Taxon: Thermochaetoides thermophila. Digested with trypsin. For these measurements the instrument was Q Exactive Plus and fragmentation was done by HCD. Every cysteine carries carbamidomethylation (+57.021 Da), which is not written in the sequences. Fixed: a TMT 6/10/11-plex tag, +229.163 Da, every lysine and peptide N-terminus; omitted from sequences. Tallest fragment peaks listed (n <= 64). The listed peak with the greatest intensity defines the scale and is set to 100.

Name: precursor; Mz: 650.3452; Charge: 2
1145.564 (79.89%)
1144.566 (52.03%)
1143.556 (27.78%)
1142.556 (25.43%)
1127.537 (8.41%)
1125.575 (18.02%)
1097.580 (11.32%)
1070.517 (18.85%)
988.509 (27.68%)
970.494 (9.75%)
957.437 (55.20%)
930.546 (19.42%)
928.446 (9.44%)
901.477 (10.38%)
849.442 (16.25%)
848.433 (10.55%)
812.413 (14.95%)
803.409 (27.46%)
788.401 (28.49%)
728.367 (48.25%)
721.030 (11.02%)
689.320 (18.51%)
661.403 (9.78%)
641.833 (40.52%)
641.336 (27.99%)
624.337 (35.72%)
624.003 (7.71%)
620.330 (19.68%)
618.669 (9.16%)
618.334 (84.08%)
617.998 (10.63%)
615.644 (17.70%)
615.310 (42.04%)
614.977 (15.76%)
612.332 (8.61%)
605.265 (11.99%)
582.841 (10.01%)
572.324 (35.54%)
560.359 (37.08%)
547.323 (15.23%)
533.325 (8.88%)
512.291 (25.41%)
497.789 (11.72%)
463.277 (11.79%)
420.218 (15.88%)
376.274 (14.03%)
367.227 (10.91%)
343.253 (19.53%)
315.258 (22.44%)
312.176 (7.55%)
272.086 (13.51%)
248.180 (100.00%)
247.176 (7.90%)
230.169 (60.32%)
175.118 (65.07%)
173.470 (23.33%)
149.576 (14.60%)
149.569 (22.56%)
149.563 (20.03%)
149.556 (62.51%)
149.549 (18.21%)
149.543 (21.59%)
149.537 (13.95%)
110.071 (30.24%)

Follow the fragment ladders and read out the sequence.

The precursor has m/z 650.3452 and charge 2+, which gives a neutral mass of 1298.676 Da.

y ladder from the C-terminus, baseline water + proton = 19.018:
y1 175.118: +156.100 = R
y2 312.176: +137.058 = H
y4 512.291: +200.115 = possibly L/I + S, or T + V (order not shown)
y5 641.336: +129.045 = E
y6 728.367: +87.031 = S
y ion 957.437: +229.070 = possibly D + N (order not shown)
Beyond the last y ion, up to the whole peptide (MH+): 342.25 = L/I with the terminal +229.16

b series, read from the N-terminus, beginning at a proton (1.007):
b1 343.253: +342.246 = L/I with the terminal +229.16
b ion 572.324: +229.071 = possibly D + N (order not shown)
b ion 788.401: +216.077 = possibly D + T, or E + S (order not shown)
b ion 901.477: +113.076 = L/I
b ion 988.509: +87.032 = S
b ion 1125.575: +137.066 = H
From the last b ion to the whole peptide (MH+ - H2O): 156.10 = R

Result: L<229.071>SELSHR, incomplete where a mass is shown. L is written for L/I.

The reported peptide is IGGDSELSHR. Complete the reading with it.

229.071 = GGD (calculated 229.070)
Its calculated mass is 1298.678 Da, and the precursor gives 1298.676.

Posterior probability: 0.99
Peak identities: 110.071 imm. H | 175.118 y1 | 230.169 intact tag | 312.176 y2 | 315.258 a1 | 343.253 b1 | 512.291 y4 | 572.324 b4 | 641.336 y5 | 641.833 parent-NH3²⁺ | 728.367 y6 | 788.401 b6 | 901.477 b7 | 957.437 y9 | 970.494 b8-H2O | 988.509 b8 | 1097.580 a9 | 1125.575 b9